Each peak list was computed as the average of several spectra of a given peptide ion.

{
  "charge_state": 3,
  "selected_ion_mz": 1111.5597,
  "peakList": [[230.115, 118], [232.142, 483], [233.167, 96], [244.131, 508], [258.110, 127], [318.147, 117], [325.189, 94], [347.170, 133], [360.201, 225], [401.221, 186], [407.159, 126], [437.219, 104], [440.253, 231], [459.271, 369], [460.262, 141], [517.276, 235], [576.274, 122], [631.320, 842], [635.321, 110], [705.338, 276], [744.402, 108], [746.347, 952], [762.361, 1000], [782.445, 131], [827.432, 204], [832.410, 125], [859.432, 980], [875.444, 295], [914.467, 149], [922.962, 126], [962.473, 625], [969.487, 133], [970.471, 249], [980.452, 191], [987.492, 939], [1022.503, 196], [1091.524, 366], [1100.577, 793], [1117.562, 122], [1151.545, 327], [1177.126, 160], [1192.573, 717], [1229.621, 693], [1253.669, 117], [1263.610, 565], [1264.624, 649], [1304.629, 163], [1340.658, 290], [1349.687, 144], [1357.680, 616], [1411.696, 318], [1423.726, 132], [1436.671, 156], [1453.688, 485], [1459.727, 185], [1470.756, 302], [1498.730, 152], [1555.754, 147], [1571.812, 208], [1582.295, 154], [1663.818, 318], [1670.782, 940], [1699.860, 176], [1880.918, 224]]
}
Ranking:
- AVGPYFDETPLKDSLGATLQELQLDGDVNAR	0.99
Modified residues: none
Calculated monoisotopic mass: 3331.6572 Da
Intensity explained: 45%
Source protein: Intermembrane phospholipid transporter YhdP (yhdP, P46474)
Protein positions: 634-664
Protein's organism: Escherichia coli
Residues the ladder does not order: A1-P4, Y5-F6, D7-T9, P10-L15, G16-A17, G26-D27, N29-R31
Marked peaks: y3 (360.201), y4 (459.271), y6 (631.320), y7 (746.347), y8 (859.432), y9 (987.492), y10 (1100.577), y11 (1229.621), y12 (1357.680), y13 (1470.756), y14 (1571.812), y16 (1699.860), y22++ (1177.126), y25++ (1349.687), b4 (325.189), b6 (635.321), y9-H2O (969.487), y9-NH3 (970.471), y12-NH3 (1340.658), b18-H2O++ (922.962), GAT internal (230.115), KD internal (244.131), QE internal (258.110), GPY internal (318.147)

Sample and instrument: Sample organism: Escherichia coli. Frag. method: HCD.